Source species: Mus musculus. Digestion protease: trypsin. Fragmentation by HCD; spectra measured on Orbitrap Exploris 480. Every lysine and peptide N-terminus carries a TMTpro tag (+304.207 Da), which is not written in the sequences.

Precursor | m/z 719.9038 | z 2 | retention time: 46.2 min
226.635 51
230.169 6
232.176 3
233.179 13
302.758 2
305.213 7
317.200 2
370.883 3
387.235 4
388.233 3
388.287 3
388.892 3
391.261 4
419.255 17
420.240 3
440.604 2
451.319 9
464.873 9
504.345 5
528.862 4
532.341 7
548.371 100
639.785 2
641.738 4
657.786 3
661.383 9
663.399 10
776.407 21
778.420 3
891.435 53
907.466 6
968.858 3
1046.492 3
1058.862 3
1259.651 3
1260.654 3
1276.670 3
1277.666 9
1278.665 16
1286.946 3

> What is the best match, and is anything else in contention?
NIEDDPK
P(correct): 0.99

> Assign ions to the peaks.
305.213 = intact tag; 391.261 = a1; 419.255 = b1; 451.319 = y1; 504.345 = a2; 532.341 = b2; 548.371 = y2; 661.383 = b3; 663.399 = y3; 776.407 = b4; 778.420 = y4; 891.435 = b5; 907.466 = y5

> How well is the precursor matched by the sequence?
Calculation gives m/z 719.9053, hence an error of -2.1 ppm.

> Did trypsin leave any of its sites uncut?
No, none.

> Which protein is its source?
Nebulin (Neb, A0A571BF58), residues 3291 to 3297.